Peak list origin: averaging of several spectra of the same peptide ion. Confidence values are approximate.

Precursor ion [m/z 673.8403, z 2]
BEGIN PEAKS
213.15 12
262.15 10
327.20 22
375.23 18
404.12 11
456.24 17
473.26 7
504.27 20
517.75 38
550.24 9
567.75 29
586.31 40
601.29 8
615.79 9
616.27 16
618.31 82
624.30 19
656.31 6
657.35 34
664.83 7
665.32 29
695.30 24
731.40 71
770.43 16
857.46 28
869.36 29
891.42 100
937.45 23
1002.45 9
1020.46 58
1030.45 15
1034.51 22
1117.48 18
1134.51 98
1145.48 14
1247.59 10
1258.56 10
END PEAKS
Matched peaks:
| m/z | ion |
|---|---|
| 262.15 | y(2) |
| 375.23 | y(3) |
| 504.27 | y(4) |
| 618.31 | y(5) |
| 731.40 | y(6) |
| 891.42 | y(7) |
| 1020.46 | y(8) |
| 1134.51 | y(9) |
| 567.75 | y(9)(2+) |
| 1247.59 | y(10) |
| 624.30 | y(10)(2+) |
| 213.15 | b(2) |
| 327.20 | b(3) |
| 456.24 | b(4) |
| 616.27 | b(5) |
| 601.29 | y(5)-NH3 |
| 1002.45 | y(8)-H2O |
| 1117.48 | y(9)-NH3 |
| 615.79 | y(10)-NH3(2+) |
| 664.83 | parent-H2O(2+) |
| 665.32 | parent-NH3(2+) |
| 404.12 | internal NEC(+57.02) |
Top candidate: VLNEC(+57.02)LNEISR
Confidence: very strong
Elemental formula: C55H95N17O20S; Explained intensity: 68%; Backbone bonds with an ion: 9 of 10; Stretches of unproven order: S10-R11

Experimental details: Organism(s): Zea mays. The fragments were produced by CID.